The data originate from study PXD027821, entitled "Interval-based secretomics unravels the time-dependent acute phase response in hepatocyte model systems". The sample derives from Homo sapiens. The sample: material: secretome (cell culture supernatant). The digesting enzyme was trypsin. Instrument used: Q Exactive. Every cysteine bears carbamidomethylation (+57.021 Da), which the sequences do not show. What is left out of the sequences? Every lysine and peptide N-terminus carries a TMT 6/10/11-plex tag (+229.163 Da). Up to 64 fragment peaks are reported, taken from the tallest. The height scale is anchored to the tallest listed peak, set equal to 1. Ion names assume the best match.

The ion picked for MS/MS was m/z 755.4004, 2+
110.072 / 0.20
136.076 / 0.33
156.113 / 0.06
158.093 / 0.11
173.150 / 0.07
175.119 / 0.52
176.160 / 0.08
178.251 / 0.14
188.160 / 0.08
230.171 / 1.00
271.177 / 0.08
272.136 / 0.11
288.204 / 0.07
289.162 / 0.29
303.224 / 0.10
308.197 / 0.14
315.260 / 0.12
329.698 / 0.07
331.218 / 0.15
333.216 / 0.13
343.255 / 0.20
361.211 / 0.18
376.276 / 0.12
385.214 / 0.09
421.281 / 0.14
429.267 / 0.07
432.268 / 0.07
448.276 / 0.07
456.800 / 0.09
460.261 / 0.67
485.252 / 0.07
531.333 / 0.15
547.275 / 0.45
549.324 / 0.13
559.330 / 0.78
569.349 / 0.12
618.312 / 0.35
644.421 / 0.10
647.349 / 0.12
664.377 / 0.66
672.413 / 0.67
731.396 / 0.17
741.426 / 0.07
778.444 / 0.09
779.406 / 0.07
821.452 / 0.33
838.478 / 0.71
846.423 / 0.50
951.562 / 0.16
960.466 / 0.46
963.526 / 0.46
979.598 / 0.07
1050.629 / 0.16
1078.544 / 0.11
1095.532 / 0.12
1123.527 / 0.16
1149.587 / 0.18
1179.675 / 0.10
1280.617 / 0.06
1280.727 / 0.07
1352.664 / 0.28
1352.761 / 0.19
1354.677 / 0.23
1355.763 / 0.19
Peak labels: y1 175.119, y2 288.204, y5 664.377, y6 779.406, y8 963.526, y9 1078.544, y10 1149.587, b1 361.211, b3 547.275, b4 618.312, b5 731.396, b6 846.423, b7 960.466, b8 1123.527, y1-NH3 158.093, y2-NH3 271.177, y5-NH3 647.349, a1 333.216, a8 1095.532, Y immonium 136.076, tag ion 230.171
Matches:
* MADALDNYVIR | 0.99
Modified residues: only the fixed ones | Calculated monoisotopic mass: 1508.7860 Da | Intensity explained: 44% | Bond coverage: 10 of 10 | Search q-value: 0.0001 | From protein: Propionyl-CoA carboxylase alpha chain, mitochondrial (PCCA, P05165) | Residues: 466-476 | Observed mass: 1508.786 Da